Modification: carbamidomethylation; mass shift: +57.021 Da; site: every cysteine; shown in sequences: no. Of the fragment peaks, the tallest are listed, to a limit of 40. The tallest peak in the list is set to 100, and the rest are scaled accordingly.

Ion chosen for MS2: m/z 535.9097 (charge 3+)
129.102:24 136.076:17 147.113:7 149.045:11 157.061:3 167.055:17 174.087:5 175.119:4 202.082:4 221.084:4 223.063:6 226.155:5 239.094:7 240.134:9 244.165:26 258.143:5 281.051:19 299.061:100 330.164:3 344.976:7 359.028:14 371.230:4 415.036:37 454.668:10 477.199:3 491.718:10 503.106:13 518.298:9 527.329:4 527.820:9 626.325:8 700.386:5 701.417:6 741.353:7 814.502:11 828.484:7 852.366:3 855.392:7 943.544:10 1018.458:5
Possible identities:
1. NSEGTVYNDGTSHPK (99%)
PTMs: none
Calculated mass: 1604.7067 Da
Mass error: +0.4 ppm
Cleavages seen: 7 of 14
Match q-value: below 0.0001
Protein: Hephaestin (Heph, Q9Z0Z4)
Location: 492-506
Taxon: Mus musculus
Neutral mass: 1604.707 Da
Peak annotations:
- 244.165: y2
- 129.102: y1-H2O
- 136.076: Imm-Y
- 626.325: y6
- 855.392: y8
- 147.113: y1
- 741.353: y7
- 1018.458: y9
- 174.087: a2
- 226.155: y2-H2O
- 202.082: b2

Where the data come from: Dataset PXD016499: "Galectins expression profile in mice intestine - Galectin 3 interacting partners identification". The analysed material came from Mus musculus. Sample details: strain: C57BL/6; material: jejunum enterocytes. Proteins were cut into peptides with trypsin. Fragmentation used: HCD.